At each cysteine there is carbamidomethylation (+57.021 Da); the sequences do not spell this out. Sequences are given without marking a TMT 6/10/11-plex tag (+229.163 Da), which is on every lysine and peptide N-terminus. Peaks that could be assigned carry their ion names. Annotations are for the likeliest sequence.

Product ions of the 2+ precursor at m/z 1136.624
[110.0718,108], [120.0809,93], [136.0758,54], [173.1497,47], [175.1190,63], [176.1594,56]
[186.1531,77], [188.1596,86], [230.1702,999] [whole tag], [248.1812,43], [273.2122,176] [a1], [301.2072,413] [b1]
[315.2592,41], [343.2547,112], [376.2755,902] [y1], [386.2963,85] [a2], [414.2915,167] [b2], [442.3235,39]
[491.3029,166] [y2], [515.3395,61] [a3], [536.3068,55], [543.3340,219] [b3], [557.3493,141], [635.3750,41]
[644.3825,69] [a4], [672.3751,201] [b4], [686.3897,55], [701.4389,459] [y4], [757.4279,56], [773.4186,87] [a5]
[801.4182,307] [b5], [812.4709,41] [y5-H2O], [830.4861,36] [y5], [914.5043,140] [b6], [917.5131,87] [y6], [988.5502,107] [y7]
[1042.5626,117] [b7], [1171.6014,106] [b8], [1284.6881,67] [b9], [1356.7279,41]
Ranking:
  AIEEELQEIASEPIDK (very high, 99%)
Chemical formula: C94[13C]8H168N20[15N]2O35
Monoisotopic mass: 2271.2252 Da
Explained intensity: 81%
Backbone bonds with an ion: 14 of 15
Protein match: Matrilin-2 (Matn2, O08746)
Protein's organism: Mus musculus
Neutral mass: 2271.233 Da
Order taken from the database: P13-I14

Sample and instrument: Species: Mus musculus. Recorded for this sample: strain: C57BL/6 background; material: tibialis anterior muscle; health: mixed: healthy and Duchenne muscular dystrophy models; multiplexed genotypes: wild type, mdx, mdx52 (3 mice each); fraction: IEF fraction 10. The peptides result from digestion with trypsin. The mass spectrometer used was Q Exactive, with HCD as the fragmentation method.